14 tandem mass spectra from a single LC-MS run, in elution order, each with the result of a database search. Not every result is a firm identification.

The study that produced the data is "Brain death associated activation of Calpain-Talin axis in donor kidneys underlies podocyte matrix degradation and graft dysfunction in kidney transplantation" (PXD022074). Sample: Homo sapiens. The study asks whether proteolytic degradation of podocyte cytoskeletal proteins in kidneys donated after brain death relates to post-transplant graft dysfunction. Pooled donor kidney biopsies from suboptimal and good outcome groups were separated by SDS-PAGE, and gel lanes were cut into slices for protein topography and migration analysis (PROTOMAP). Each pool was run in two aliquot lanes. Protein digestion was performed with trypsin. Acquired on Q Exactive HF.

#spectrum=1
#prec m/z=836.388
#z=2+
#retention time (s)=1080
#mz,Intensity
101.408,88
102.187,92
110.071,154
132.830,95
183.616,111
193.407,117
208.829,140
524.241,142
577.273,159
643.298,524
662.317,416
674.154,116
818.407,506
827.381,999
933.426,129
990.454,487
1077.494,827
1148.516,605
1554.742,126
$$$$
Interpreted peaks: 933.43 = y10, 990.45 = y11, 1077.49 = y12, 1148.52 = y13, 643.30 = y14(2+), 524.24 = b4, 577.27 = b5-H2O, 827.38 = precursor-H2O(2+), 110.07 = immonium H
Candidates:
#1 EKEHASGSGAQSEAAGR (90%)

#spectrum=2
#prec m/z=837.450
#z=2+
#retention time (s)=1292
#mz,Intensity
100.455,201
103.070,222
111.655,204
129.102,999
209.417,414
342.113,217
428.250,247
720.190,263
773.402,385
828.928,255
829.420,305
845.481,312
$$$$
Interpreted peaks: 845.48 = y7, 773.40 = y14(2+), 428.25 = b4, 829.42 = b8, 129.10 = y1-H2O, 828.93 = precursor-NH3(2+)
Candidates:
#1 KLADSDQASKVQQQK (60%)

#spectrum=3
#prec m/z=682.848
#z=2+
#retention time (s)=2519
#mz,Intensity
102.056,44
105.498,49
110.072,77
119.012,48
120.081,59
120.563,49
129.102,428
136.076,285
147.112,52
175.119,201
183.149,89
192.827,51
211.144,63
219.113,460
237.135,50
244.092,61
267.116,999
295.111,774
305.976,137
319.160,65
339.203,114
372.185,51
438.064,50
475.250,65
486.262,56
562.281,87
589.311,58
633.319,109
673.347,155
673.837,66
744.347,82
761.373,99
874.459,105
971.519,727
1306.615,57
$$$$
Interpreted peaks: 147.11 = y1, 475.25 = y4, 562.28 = y5, 633.32 = y6, 761.37 = y7, 874.46 = y8, 971.52 = y9, 486.26 = y9(2+), 295.11 = b2, 129.10 = y1-H2O, 744.35 = y7-NH3, 372.19 = y7-H2O(2+), 267.12 = a2, 673.84 = precursor-H2O(2+), 183.15 = int. PL-CO, 211.14 = int. PL, 339.20 = int. PLQ, 102.06 = immonium E, 136.08 = immonium Y
Candidates:
#1 YMVPLQASAQEK (99%)

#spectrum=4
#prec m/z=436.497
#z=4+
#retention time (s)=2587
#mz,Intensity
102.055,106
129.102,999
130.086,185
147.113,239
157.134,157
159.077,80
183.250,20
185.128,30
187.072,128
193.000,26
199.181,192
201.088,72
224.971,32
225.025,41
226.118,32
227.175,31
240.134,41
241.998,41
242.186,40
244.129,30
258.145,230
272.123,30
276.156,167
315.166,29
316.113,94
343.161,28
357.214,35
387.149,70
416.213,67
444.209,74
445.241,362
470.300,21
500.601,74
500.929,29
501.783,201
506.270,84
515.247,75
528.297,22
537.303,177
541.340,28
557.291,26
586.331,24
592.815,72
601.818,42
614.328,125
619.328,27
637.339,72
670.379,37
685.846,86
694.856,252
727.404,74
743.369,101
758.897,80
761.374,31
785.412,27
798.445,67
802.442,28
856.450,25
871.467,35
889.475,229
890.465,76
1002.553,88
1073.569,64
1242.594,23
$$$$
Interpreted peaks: 147.11 = y1, 276.16 = y2, 802.44 = y6, 889.48 = y7, 445.24 = y7(2+), 1002.55 = y8, 501.78 = y8(2+), 537.30 = y9(2+), 601.82 = y10(2+), 637.34 = y11(2+), 694.86 = y12(2+), 758.90 = y13(2+), 506.27 = y13(3+), 227.18 = b2, 470.30 = b4, 541.34 = b5, 670.38 = b6, 129.10 = y1-H2O, 130.09 = y1-NH3, 258.15 = y2-H2O, 785.41 = y6-NH3, 871.47 = y7-H2O, 528.30 = y9-H2O(2+), 592.82 = y10-H2O(2+), 685.85 = y12-H2O(2+), 199.18 = a2, 157.13 = int. AL-CO, 159.08 = int. DA-CO, 185.13 = int. AL, 187.07 = int. DA, 201.09 = int. AE, 242.19 = int. LK, 244.13 = int. KD, 272.12 = int. AEA, 315.17 = int. KDA, 316.11 = int. DAE, 357.21 = int. LKD, 387.15 = int. DAEA, 444.21 = int. KDAE, 102.06 = immonium E
Candidates:
#1 LLKDAEALSQRLEEK (99%)

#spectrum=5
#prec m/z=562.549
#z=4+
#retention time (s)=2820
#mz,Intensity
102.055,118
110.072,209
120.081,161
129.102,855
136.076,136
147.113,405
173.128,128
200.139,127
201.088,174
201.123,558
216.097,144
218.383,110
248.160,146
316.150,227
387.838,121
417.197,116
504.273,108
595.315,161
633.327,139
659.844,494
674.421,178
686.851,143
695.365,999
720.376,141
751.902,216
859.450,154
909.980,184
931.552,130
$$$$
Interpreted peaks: 147.11 = y1, 248.16 = y2, 674.42 = y6, 931.55 = y8, 595.32 = y10(2+), 659.84 = y11(2+), 695.37 = y12(2+), 751.90 = y13(2+), 859.45 = y15(2+), 909.98 = y16(2+), 201.12 = b2, 316.15 = b3, 129.10 = y1-H2O, 686.85 = y12-NH3(2+), 173.13 = a2, 200.14 = int. KA, 201.09 = int. AE, 216.10 = int. TN, 417.20 = int. SDLT, 102.06 = immonium E
Candidates:
#1 ISDLTTNLAEEEEKAKNLTK (99%)

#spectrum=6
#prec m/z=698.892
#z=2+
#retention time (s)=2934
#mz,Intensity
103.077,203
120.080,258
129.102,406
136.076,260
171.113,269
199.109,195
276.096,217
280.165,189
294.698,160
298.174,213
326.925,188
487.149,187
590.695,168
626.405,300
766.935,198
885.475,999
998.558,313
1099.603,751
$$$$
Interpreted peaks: 626.41 = y5, 885.48 = y8, 998.56 = y9, 1099.60 = y10, 199.11 = b2, 298.17 = b3, 280.17 = b3-H2O, 171.11 = a2
Candidates:
#1 TPVTLGSDQPLLR (90%)

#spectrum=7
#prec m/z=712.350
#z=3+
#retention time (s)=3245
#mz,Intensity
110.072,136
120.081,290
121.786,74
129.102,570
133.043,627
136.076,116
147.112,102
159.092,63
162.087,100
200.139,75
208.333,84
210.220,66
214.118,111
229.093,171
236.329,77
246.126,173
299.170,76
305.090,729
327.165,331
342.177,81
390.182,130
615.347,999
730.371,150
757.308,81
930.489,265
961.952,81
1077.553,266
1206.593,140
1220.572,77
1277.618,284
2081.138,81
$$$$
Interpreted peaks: 147.11 = y1, 615.35 = y6, 730.37 = y7, 930.49 = y9, 1077.55 = y10, 1206.59 = y11, 305.09 = b3, 129.10 = y1-H2O, 299.17 = y6-H2O(2+), 214.12 = int. VN, 229.09 = int. NN, 342.18 = int. NNL, 120.08 = immonium F, 133.04 = immonium C(cam)
Candidates:
#1 SGC[+57.0215]IVNNLAEFTVDPKDAGK (90%)

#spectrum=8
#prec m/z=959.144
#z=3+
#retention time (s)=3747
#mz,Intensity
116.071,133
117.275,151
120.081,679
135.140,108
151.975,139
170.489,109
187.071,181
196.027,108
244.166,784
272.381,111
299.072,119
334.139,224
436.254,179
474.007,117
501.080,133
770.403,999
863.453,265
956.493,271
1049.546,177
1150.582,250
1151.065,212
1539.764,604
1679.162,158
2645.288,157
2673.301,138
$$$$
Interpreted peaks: 244.17 = y2, 1539.76 = y15, 770.40 = y15(2+), 863.45 = y17(2+), 956.49 = y19(2+), 1049.55 = y21(2+), 1150.58 = y23(2+), 187.07 = b2, 334.14 = b3, 120.08 = immonium F
Candidates:
#1 GEFLESDSVSVSVPWDDSLRGAVAGAPK (90%)

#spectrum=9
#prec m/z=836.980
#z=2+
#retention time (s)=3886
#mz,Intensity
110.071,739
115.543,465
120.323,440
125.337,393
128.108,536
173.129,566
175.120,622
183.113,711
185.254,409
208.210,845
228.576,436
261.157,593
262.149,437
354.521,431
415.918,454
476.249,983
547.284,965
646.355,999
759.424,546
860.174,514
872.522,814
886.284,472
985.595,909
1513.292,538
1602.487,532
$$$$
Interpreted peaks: 261.16 = y2, 476.25 = y4, 547.28 = y5, 646.36 = y6, 872.52 = y8, 985.60 = y9, 183.11 = b2-H2O, 173.13 = a2
Candidates:
#1 VTASESLLLLVASQNK (90%)

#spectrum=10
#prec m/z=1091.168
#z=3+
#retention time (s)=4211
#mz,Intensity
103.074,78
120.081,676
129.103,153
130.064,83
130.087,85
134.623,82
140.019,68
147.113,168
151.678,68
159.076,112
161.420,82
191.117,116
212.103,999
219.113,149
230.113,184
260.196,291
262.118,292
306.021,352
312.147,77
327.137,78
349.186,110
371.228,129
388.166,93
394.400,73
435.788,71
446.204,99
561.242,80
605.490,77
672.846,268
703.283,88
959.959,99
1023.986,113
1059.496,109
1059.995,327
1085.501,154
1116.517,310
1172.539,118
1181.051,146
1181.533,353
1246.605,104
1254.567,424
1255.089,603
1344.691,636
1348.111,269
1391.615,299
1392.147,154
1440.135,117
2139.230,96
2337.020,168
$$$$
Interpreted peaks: 147.11 = y1, 260.20 = y2, 1344.69 = y11, 672.85 = y11(2+), 1023.99 = y17(2+), 1059.50 = y18(2+), 1116.52 = y19(2+), 1181.05 = y20(2+), 1254.57 = y21(2+), 159.08 = b2, 230.11 = b3, 129.10 = y1-H2O, 130.09 = y1-NH3, 371.23 = y3-H2O, 1172.54 = y20-NH3(2+), 212.10 = b3-H2O, 1085.50 = precursor-NH3(3+), 191.12 = int. AF-CO, 219.11 = int. AF, 262.12 = int. FN, 120.08 = immonium F
Candidates:
#1 ASAFNSWFENAEEDLTDPVRC[+57.0215]NSLEEIK (90%)

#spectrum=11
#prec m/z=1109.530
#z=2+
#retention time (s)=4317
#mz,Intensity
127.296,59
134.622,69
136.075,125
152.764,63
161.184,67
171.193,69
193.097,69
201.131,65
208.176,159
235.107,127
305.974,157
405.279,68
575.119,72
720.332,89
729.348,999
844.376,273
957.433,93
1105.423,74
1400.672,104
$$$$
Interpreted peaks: 729.35 = y6, 844.38 = y7, 235.11 = b2, 720.33 = b7, 136.08 = immonium Y
Candidates:
#1 AYADEVAVAEELLDPEEAQR (60%)

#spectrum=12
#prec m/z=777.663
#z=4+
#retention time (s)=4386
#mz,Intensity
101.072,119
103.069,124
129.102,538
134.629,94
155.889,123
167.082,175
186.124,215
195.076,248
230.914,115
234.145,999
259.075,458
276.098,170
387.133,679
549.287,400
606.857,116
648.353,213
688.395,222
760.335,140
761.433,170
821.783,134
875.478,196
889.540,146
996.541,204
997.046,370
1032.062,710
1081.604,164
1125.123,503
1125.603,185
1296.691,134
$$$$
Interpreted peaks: 234.15 = y2, 549.29 = y5, 648.35 = y6, 761.43 = y7, 889.54 = y8, 875.48 = y15(2+), 996.54 = y17(2+), 1032.06 = y18(2+), 688.40 = y18(3+), 1081.60 = y19(2+), 1125.12 = y20(2+), 276.10 = b2, 760.34 = b6, 129.10 = y1-H2O, 259.08 = b2-NH3, 387.13 = b3-NH3, 101.07 = a1, 997.05 = y17(2+) isotope
Candidates:
#1 QM[+15.9949]QLENVSVALEFLDRESIKLVSIDSK (90%)

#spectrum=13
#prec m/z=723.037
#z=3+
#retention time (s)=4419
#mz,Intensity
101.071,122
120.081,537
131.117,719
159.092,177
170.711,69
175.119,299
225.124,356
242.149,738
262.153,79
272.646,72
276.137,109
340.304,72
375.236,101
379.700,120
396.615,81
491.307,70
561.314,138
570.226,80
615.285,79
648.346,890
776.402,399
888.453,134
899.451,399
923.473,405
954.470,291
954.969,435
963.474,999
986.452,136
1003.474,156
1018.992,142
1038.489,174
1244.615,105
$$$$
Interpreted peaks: 175.12 = y1, 262.15 = y2, 375.24 = y3, 561.31 = y4, 648.35 = y5, 776.40 = y6, 923.47 = y7, 1038.49 = y8, 899.45 = y14(2+), 963.47 = y15(2+), 242.15 = b2, 1244.62 = b10, 272.65 = y4-NH3(2+), 379.70 = y6-H2O(2+), 954.47 = y15-H2O(2+), 954.97 = y15-NH3(2+), 1018.99 = y16-NH3(2+), 225.12 = b2-NH3, 101.07 = immonium Q, 120.08 = immonium F, 159.09 = immonium W
Candidates:
#1 LQQFLRDLDDFQSWLSR (99%)

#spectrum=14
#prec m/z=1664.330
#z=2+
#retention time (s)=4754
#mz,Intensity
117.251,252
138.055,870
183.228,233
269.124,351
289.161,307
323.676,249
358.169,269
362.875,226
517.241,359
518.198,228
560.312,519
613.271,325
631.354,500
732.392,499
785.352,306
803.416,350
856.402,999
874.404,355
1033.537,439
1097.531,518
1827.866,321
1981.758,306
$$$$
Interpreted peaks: 289.16 = y2, 560.31 = y5, 631.35 = y6, 732.39 = y7, 1097.53 = y10, 358.17 = b4, 518.20 = b5, 874.40 = b9, 1033.54 = y10-CH4SO, 269.12 = b3-H2O, 613.27 = b6-H2O, 785.35 = b8-H2O, 856.40 = b9-H2O
Candidates:
#1 GTQAC[+57.0215]ITAASAVSGIIADLDTTIM[+15.9949]FATAGTLNR (90%)